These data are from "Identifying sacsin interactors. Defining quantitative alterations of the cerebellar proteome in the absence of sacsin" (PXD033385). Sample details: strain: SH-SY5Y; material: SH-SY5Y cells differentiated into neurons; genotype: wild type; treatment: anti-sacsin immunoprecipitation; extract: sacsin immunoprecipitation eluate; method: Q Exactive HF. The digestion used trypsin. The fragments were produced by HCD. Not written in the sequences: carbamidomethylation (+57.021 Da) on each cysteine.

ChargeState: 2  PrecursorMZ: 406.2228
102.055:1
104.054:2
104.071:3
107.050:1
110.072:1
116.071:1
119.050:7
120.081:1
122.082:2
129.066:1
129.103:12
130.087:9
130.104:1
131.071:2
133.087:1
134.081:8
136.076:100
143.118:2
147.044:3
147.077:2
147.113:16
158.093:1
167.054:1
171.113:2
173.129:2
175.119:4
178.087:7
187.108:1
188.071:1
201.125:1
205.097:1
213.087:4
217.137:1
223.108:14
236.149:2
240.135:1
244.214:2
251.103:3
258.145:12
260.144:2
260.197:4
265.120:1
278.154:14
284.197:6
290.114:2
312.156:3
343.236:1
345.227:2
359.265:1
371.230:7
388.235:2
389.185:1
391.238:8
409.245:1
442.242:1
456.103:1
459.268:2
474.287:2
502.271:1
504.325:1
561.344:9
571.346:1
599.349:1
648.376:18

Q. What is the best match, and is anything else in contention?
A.
- YSGILMK 0.99

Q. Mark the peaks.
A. immonium M at 104.054, y1-H2O at 129.103, y1-NH3 at 130.087, y1-H2O iso1 at 130.104, immonium Y at 136.076, int. GI-CO at 143.118, y1 at 147.113, int. GI at 171.113, a2 at 223.108, int. SGI-H2O at 240.135, b2 at 251.103, int. SGI at 258.145, y2-H2O at 260.144, y2 at 278.154, int. GIL at 284.197, b3-H2O at 290.114, int. SGIL at 371.230, y3 at 391.238, y4 at 504.325, y5 at 561.344, y6 at 648.376